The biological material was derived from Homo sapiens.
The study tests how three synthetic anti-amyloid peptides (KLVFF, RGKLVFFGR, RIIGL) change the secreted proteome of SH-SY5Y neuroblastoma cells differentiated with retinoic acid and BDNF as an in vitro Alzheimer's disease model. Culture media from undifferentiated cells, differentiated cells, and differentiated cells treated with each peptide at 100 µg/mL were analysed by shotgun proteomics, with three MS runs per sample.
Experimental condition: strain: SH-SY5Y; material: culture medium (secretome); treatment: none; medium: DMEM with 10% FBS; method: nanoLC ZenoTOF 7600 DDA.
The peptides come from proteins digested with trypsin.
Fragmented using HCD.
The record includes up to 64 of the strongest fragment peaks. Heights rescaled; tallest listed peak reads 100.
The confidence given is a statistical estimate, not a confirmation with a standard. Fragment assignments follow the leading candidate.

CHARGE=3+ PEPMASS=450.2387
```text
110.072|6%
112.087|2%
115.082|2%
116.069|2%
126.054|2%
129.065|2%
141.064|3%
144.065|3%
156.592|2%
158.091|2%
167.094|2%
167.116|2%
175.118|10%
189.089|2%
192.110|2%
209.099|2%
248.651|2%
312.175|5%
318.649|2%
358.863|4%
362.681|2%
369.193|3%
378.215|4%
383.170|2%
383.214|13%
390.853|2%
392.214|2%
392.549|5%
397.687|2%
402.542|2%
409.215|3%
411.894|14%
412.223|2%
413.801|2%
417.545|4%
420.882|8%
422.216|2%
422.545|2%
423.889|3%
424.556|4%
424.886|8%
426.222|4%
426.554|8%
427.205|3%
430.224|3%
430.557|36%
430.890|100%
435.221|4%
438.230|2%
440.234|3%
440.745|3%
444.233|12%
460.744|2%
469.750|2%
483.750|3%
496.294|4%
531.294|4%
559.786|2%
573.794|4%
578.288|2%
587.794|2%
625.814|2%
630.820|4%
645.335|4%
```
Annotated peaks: -
Top hit: unknown